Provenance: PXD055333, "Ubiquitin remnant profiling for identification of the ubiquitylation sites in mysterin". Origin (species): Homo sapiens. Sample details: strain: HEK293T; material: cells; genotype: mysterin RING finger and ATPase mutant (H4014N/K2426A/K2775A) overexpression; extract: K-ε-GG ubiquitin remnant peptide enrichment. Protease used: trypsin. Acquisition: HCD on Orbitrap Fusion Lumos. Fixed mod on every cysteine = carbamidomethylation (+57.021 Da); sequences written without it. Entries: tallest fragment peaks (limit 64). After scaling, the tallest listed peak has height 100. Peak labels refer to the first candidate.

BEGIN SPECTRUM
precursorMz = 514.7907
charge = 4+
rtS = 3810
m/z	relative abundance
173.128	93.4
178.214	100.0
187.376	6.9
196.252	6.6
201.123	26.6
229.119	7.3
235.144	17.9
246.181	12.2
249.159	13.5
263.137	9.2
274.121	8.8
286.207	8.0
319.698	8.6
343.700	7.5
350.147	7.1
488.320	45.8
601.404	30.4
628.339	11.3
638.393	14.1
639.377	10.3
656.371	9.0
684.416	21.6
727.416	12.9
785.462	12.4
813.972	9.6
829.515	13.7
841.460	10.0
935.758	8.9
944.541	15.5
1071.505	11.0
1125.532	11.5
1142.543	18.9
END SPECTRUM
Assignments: 246.181 (y2 +VK) | 488.320 (y3 +K(+114.04)) | 601.404 (y4 +L) | 829.515 (y6 +DL) | 944.541 (y7 +D) | 201.123 (b2 +SL) | 727.416 (b7) | 656.371 (y11-H2O^2) | 173.128 (a2) | 229.119 (int DL)
Shortlist:
  SLATTRPTVNADDLLK(+114.04)VK (confidence 0.90)
Modified residues: a diglycine remnant of ubiquitin on K16
Molecular formula: C88H154N26O30
Calculated monoisotopic mass: 2055.1324 Da
Share of listed intensity explained: 44%
Organism: Homo sapiens
Order taken from the database: S1-L2, A3-P7, T8-A11, D13-L14, V17-K18